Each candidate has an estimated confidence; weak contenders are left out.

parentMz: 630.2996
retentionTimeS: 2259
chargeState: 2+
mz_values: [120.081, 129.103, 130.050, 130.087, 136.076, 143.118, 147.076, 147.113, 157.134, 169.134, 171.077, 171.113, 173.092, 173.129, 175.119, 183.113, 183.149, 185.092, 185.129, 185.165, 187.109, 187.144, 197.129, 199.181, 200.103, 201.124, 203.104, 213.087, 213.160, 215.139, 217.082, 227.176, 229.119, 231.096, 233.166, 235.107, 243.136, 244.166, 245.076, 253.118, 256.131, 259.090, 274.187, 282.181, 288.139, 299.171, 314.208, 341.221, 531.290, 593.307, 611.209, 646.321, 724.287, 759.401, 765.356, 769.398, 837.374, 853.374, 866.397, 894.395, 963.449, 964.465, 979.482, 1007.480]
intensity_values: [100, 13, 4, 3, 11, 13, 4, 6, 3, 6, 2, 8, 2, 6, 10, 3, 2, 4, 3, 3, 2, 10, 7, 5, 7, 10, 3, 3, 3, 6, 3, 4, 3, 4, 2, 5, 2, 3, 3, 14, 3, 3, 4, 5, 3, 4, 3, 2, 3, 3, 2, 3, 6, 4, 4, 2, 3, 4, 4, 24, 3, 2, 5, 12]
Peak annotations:
ion	m/z
Imm-F	120.081
a2	143.118
b2	171.113
internal-VI-CO	185.165
internal-VI	213.160
internal-EI-CO	215.139
internal-DE-CO	217.082
y2-H2O	235.107
internal-EI	243.136
internal-DE	245.076
y2	253.118
b4	341.221
b6	593.307
b8	765.356
a9	866.397
b9	894.395
a10	979.482
b10	1007.480
Putative peptide: AVIGDHGDEIFS (prob. 99%)
Mods: none | Formula: C55H82N14O20 | Calculated monoisotopic mass: 1258.5830 Da | Precursor mass error: +1.3 ppm | Cleavages seen: 6 of 11 | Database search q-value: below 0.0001 | Taxon: Mus musculus | Precursor neutral mass: 1258.585 Da | Cleavage: one end was not made by the enzyme | Stretches of unproven order: A1-V2, I3-G4, D5-H6, G7-D8, F11-S12

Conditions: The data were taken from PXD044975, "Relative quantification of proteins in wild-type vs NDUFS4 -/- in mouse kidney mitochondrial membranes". Species: Mus musculus. Recorded for this sample: material: kidney mitochondrial membranes; genotype: Ndufs4 knockout (-/-); health: Leigh syndrome model; time: age 4-5 weeks. Protease used: trypsin. Acquisition: HCD on Q Exactive HF.